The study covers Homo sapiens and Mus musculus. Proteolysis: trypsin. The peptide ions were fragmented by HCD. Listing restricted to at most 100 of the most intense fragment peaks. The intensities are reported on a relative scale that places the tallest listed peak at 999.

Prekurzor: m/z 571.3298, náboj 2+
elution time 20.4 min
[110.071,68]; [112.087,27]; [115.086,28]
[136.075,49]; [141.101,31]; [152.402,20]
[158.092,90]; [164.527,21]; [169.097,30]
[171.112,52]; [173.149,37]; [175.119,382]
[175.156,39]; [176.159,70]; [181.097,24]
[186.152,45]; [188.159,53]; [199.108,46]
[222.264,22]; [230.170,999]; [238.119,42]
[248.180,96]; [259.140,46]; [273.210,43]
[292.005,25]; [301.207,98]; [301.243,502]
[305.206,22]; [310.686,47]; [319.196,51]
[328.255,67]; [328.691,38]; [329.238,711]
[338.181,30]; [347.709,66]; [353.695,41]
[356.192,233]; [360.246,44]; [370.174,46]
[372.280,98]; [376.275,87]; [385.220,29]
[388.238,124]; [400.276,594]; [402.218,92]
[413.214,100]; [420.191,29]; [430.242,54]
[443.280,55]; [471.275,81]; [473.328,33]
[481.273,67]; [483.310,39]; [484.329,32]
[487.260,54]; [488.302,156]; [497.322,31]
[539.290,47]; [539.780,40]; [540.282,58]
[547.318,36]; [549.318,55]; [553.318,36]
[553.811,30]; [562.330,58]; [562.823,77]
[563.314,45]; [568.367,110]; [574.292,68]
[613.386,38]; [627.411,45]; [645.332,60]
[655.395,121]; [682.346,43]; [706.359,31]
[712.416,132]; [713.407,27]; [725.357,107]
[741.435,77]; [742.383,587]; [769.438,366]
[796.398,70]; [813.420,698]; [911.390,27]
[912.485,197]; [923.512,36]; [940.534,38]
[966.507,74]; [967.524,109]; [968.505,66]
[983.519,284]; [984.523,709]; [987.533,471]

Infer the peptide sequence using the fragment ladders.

The precursor, m/z 571.3298 with charge state 2+, has neutral mass 1140.645 Da.

y ladder (C-terminus first), start = water + proton (19.018):
y1 175.119: +156.101 = R
y? 430.242: +255.123 = a gap, not read here
y? 487.260: +57.018 = G
y? 574.292: +87.032 = S
y? 645.332: +71.040 = A
y? 742.383: +97.051 = P
y? 813.420: +71.037 = A
Beyond the last y ion, up to the whole peptide (MH+): 328.23 = V with the terminal +229.16

Here is the b series, read from the N-terminus and starting from a proton (1.007):
b1 329.238: +328.231 = V with the terminal +229.16
b2 400.276: +71.038 = A
b3 497.322: +97.046 = P
b4 568.367: +71.045 = A
b5 655.395: +87.028 = S
b6 712.416: +57.021 = G
b7 769.438: +57.022 = G
Delta (MH+ - H2O - last b): 354.20 = a gap, not read here

Joining the ladders at b 769.438 and y 175.119: 198.10 = a gap that fits P + T (order open)

These singly charged ions give only part of the sequence: [TMT6plex]-VAPASGG<gap 198.10>R.

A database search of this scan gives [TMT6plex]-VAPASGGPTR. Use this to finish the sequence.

The gap of 198.10 is PT, calculated 198.100.
Peptide mass: 1140.645 Da (calculated).

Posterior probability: 0.99
Matched peaks:
| m/z | ion |
|---|---|
| 230.170 | tag ion |
| 329.238 | b1 |
| 813.420 | y9 |
| 400.276 | b2 |
| 742.383 | y8 |
| 301.243 | a1 |
| 175.119 | y1 |
| 769.438 | b7 |
| 356.192 | y3-NH3 |
| 712.416 | b6 |
| 655.395 | b5 |
| 568.367 | b4 |
| 725.357 | y8-NH3 |
| 413.214 | y4-NH3 |
| 372.280 | a2 |
| 158.092 | y1-NH3 |
| 562.823 | parent-NH3^2 |
| 796.398 | y9-NH3 |
| 574.292 | y6 |
| 645.332 | y7 |
| 562.330 | parent-H2O^2 |
| 487.260 | y5 |
| 430.242 | y4 |
| 171.112 | internal PT-CO |
| 259.140 | y2-NH3 |
| 370.174 | internal PASGG |
| 199.108 | internal PT |
| 141.101 | internal AP-CO |
| 497.322 | b3 |
| 169.097 | internal AP |
| 112.087 | immonium R-NH3 |
| 181.097 | internal PT-H2O |